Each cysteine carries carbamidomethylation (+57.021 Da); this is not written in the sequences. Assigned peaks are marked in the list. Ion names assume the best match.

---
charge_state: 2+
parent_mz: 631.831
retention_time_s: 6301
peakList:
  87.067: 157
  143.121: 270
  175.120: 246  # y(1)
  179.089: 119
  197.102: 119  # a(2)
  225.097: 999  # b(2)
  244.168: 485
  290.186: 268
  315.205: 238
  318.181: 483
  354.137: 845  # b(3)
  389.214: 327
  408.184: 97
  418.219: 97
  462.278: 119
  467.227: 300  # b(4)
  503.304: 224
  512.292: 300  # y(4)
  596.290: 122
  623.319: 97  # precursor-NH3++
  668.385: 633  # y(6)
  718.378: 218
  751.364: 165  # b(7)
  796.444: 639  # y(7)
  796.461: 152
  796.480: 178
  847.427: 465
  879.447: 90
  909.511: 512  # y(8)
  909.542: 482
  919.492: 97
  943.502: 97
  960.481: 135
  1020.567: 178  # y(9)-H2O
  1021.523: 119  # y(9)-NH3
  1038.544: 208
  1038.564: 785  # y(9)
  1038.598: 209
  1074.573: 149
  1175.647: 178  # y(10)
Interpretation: SHELQGVSHIR [0.65] / SHEIQGVSHIR [0.35]
Measured neutral mass: 1261.647 Da

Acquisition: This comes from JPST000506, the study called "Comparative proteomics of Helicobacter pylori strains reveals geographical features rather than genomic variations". Recorded for this sample: organism: Helicobacter pylori. The protease used was trypsin.